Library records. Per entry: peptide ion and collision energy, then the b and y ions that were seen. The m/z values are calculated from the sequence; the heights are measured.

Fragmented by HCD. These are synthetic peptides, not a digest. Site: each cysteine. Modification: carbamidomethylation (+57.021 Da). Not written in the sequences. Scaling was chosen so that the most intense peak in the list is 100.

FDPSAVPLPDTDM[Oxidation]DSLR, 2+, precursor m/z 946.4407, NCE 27
- '375.235','2' y3
- '518.225','15' b5
- '533.229','5' y9(2+)
- '617.293','41' b6
- '637.297','2' y5
- '638.298','6' y11(2+)
- '687.832','5' y12(2+)
- '815.393','9' y15(2+)
- '827.430','2' b8
- '853.372','3' y7
- '1065.452','15' y9
- '1178.536','2' y10
- '1275.589','100' y11
- '1374.657','6' y12
- '1445.694','1' y13

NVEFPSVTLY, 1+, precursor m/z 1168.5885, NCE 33
- '182.081','1' y1
- '214.119','83' b2
- '295.165','9' y2
- '343.161','100' b3
- '396.213','5' y3
- '490.230','19' b4
- '495.281','2' y4
- '582.313','1' y5
- '587.282','4' b5
- '674.314','2' b6
- '679.366','31' y6
- '773.383','4' b7
- '826.435','8' y7
- '874.430','2' b8

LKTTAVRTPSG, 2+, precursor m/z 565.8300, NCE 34
- '242.186','31' b2
- '260.124','5' y3
- '343.234','8' b3
- '361.172','2' y4
- '509.288','19' y10(2+)
- '517.273','6' y5
- '616.341','12' y6
- '687.378','16' y7
- '788.426','35' y8
- '889.474','100' y9
- '1017.569','2' y10

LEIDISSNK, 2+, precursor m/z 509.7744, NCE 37
- '147.113','13' y1
- '243.134','100' b2
- '261.156','39' y2
- '348.188','50' y3
- '435.220','91' y4
- '471.245','9' b4
- '548.304','45' y5
- '663.331','67' y6
- '776.415','54' y7
- '905.457','23' y8

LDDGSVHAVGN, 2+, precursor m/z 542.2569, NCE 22
- '133.061','38' y1
- '190.082','92' y2
- '229.118','100' b2
- '289.151','9' y3
- '344.145','26' b3
- '360.188','6' y4
- '398.185','3' b8(2+)
- '401.167','5' b4
- '428.201','11' y9(2+)
- '447.719','11' b9(2+)
- '476.230','7' b10(2+)
- '485.715','5' y10(2+)
- '488.199','4' b5
- '497.247','17' y5
- '587.267','3' b6
- '596.315','12' y6
- '683.347','8' y7
- '724.326','6' b7
- '740.369','21' y8
- '795.363','9' b8
- '855.396','66' y9
- '894.432','52' b9
- '951.453','18' b10
- '970.422','31' y10

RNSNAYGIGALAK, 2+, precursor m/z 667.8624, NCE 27
- '147.113','33' y1
- '218.150','52' y2
- '331.234','23' y3
- '402.271','9' y4
- '438.720','15' b8(2+)
- '459.293','21' y5
- '467.230','71' b9(2+)
- '472.226','4' b4
- '502.749','44' b10(2+)
- '543.263','3' b5
- '559.291','12' b11(2+)
- '572.377','3' y6
- '594.810','3' b12(2+)
- '629.398','11' y7
- '706.327','16' b6
- '763.348','24' b7
- '792.461','3' y8
- '876.432','27' b8
- '933.454','27' b9
- '1004.491','100' b10
- '1117.575','67' b11
- '1178.616','8' y12
- '1188.612','64' b12

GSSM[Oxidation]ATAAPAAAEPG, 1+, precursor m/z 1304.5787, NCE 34
- '173.092','67' y2
- '379.128','12' b4
- '450.165','37' b5
- '551.213','17' b6
- '612.299','100' y7
- '622.250','34' b7
- '683.336','25' y8
- '693.287','64' b8
- '790.340','17' b9
- '861.377','19' b10
- '932.414','10' b11
- '1003.451','16' b12
- '1132.494','8' b13

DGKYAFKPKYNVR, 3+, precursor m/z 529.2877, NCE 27
- '173.056','1' b2
- '175.119','12' y1
- '301.151','5' b3
- '388.230','2' y3
- '388.724','45' y6(2+)
- '452.772','8' y7(2+)
- '454.237','2' b8(2+)
- '464.214','9' b4
- '518.285','8' b9(2+)
- '526.306','12' y8(2+)
- '535.251','8' b5
- '551.294','16' y4
- '561.825','34' y9(2+)
- '643.356','100' y10(2+)
- '682.320','11' b6
- '707.404','4' y11(2+)
- '735.914','2' y12(2+)
- '776.441','31' y6
- '810.414','6' b7

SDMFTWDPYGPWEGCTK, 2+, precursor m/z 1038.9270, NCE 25
- '147.113','2' y1
- '334.107','25' b3
- '465.213','13' y4
- '481.175','13' b4
- '582.223','16' b5
- '594.255','8' y5
- '597.766','2' y10(2+)
- '768.302','3' b6
- '798.843','3' y13(2+)
- '872.377','3' y14(2+)
- '877.387','15' y7
- '883.329','15' b7
- '934.409','24' y8
- '937.897','6' y15(2+)
- '1097.472','3' y9
- '1194.525','100' y10
- '1309.552','50' y11
- '1495.631','24' y12
- '1596.679','17' y13

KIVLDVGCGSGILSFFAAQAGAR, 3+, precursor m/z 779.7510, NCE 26
- '175.119','14' y1
- '242.186','3' b2
- '246.156','7' y2
- '303.178','25' y3
- '341.255','7' b3
- '374.215','25' y4
- '396.212','7' y8(2+)
- '454.339','7' b4
- '469.746','9' y9(2+)
- '502.273','27' y5
- '513.262','4' y10(2+)
- '543.784','12' b11(2+)
- '569.366','6' b5
- '569.804','7' y11(2+)
- '573.310','63' y6
- '600.326','22' b12(2+)
- '644.347','87' y7
- '656.868','17' b13(2+)
- '668.434','14' b6
- '700.384','13' b14(2+)
- '773.919','6' b15(2+)
- '791.416','100' y8
- '847.453','8' b16(2+)
- '882.971','5' b17(2+)
- '938.484','43' y9
- '1018.038','5' b20(2+)
- '1025.516','65' y10
- '1029.540','7' b10
- '1086.561','28' b11
- '1138.600','25' y11
- '1199.645','31' b12
- '1312.729','7' b13